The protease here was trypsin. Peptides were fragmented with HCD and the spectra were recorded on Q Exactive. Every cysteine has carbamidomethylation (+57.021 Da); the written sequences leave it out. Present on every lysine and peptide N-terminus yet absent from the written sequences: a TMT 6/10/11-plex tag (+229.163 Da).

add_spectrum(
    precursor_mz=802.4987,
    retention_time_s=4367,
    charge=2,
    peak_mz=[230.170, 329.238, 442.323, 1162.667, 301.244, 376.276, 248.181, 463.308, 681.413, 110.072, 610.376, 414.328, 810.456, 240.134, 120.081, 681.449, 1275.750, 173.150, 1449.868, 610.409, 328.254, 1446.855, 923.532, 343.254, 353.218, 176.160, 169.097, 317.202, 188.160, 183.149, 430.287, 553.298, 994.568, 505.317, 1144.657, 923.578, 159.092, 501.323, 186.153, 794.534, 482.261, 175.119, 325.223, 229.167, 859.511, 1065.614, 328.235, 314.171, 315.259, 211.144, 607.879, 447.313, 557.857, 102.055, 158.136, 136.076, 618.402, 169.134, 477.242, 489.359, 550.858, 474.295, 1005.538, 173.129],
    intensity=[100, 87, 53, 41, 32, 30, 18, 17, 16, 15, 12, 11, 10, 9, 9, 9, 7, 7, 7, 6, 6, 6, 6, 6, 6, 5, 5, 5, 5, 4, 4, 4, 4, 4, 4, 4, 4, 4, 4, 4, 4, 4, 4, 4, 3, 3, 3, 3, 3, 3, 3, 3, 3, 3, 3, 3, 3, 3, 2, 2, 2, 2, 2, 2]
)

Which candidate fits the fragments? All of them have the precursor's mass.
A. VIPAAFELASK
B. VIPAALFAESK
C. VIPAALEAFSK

Best fit: C
The counts of b and y ions that match are 11 for A, 13 for B and 16 for C.

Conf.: 99%
Explained peaks:
| m/z | ion |
|---|---|
| 376.276 | y1 |
| 463.308 | y2 |
| 610.376 | y3 |
| 681.413 | y4 |
| 810.456 | y5 |
| 923.532 | y6 |
| 994.568 | y7 |
| 1065.614 | y8 |
| 1162.667 | y9 |
| 1275.750 | y10 |
| 329.238 | b1 |
| 442.323 | b2 |
| 610.409 | b4 |
| 681.449 | b5 |
| 794.534 | b6 |
| 923.578 | b7 |
| 1144.657 | y9-H2O |
| 301.244 | a1 |
| 414.328 | a2 |
| 169.097 | internal PA |
| 183.149 | internal IP-CO |
| 211.144 | internal IP |
| 240.134 | internal PAA |
| 314.171 | internal ALE |
| 353.218 | internal IPAA |
| 482.261 | internal PAALE |
| 553.298 | internal PAALEA |
| 102.055 | Imm-E |
| 120.081 | Imm-F |
| 230.170 | cleaved tag |